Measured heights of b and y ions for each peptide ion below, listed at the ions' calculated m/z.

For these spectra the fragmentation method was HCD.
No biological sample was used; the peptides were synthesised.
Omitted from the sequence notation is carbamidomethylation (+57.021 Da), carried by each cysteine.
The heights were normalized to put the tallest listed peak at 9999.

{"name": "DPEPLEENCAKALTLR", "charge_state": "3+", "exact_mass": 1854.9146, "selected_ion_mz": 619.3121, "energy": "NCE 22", "productMz": [213.087, 342.130, 588.314, 652.835, 709.377, 757.903, 822.425], "intensity": [645, 2580, 645, 645, 323, 9999, 968], "annotation": ["b2", "b3", "y10(2+)", "y11(2+)", "y12(2+)", "y13(2+)", "y14(2+)"]}

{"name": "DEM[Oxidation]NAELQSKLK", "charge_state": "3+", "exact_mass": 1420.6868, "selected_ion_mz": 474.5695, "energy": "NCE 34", "productMz": [147.113, 238.166, 245.077, 260.197, 302.195, 358.737, 388.292, 392.112, 423.258, 458.777, 475.324, 506.155, 515.798, 577.192, 589.316, 603.382, 706.235, 716.466, 845.509, 916.546, 1030.589], "intensity": [4799, 500, 5200, 4199, 600, 2300, 1899, 1999, 1300, 2500, 9999, 1400, 2900, 3300, 3401, 6699, 1100, 5497, 3200, 1800, 400], "annotation": ["y1", "y4(2+)", "b2", "y2", "y5(2+)", "y6(2+)", "y3", "b3", "y7(2+)", "y8(2+)", "y4", "b4", "y9(2+)", "b5", "y10(2+)", "y5", "b6", "y6", "y7", "y8", "y9"]}

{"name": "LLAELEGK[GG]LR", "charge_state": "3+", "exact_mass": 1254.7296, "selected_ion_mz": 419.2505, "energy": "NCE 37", "productMz": [175.119, 227.175, 265.674, 288.203, 294.185, 298.213, 415.248, 427.255, 530.341, 587.362, 716.405, 829.489, 958.532, 1029.569], "intensity": [2800, 1999, 400, 2099, 200, 700, 200, 500, 2300, 9999, 8197, 5297, 1600, 800], "annotation": ["y1", "b2", "y3(2+)", "y2", "y4(2+)", "b3", "y6(2+)", "b4", "y3", "y4", "y5", "y6", "y7", "y8"]}

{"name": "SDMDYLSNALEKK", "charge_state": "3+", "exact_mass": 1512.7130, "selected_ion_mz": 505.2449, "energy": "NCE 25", "productMz": [147.113, 203.066, 275.208, 334.107, 351.711, 395.227, 404.250, 449.134, 451.769, 517.334, 533.301, 588.372, 590.814, 612.197, 656.334, 702.414, 713.848, 789.446, 902.531, 1065.594, 1180.621], "intensity": [300, 2600, 500, 200, 100, 500, 200, 300, 800, 400, 2600, 300, 4399, 300, 9999, 400, 2600, 1500, 500, 200, 100], "annotation": ["y1", "b2", "y2", "b3", "y6(2+)", "y7(2+)", "y3", "b4", "y8(2+)", "y4", "y9(2+)", "y5", "y10(2+)", "b5", "y11(2+)", "y6", "y12(2+)", "y7", "y8", "y9", "y10"]}

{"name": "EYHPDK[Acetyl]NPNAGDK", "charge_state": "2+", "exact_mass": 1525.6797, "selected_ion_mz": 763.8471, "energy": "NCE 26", "productMz": [147.113, 319.161, 430.172, 549.265, 601.294, 617.794, 699.326, 715.337, 885.442, 926.400, 1000.469, 1097.522, 1380.582], "intensity": [400, 900, 7299, 1500, 1700, 7499, 1899, 500, 800, 1100, 400, 9999, 800], "annotation": ["y1", "y3", "b3", "y10(2+)", "y6", "y11(2+)", "y12(2+)", "y7", "y8", "b7", "y9", "y10", "b12"]}

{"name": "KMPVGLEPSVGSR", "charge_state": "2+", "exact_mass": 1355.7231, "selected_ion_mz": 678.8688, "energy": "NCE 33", "productMz": [175.119, 260.143, 319.172, 357.195, 418.241, 456.264, 500.775, 505.273, 549.301, 602.326, 614.821, 626.369, 731.368, 755.412, 844.452, 901.474, 1000.542, 1097.595, 1228.635], "intensity": [600, 1400, 400, 200, 200, 200, 400, 200, 9599, 8100, 1700, 100, 3401, 200, 1200, 9501, 2300, 9999, 1100], "annotation": ["y1", "b2", "y3", "b3", "y4", "b4", "y10(2+)", "y5", "y11(2+)", "y6", "y12(2+)", "b6", "y7", "b7", "y8", "y9", "y10", "y11", "y12"]}

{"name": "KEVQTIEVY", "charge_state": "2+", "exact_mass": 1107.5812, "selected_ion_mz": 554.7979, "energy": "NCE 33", "productMz": [182.081, 258.145, 281.150, 293.663, 350.205, 357.213, 414.727, 485.272, 586.320, 699.404, 828.446, 927.515], "intensity": [9999, 700, 1899, 300, 100, 700, 200, 800, 3000, 2199, 6298, 1600], "annotation": ["y1", "b2", "y2", "b5(2+)", "b6(2+)", "b3", "b7(2+)", "b4", "b5", "b6", "b7", "b8"]}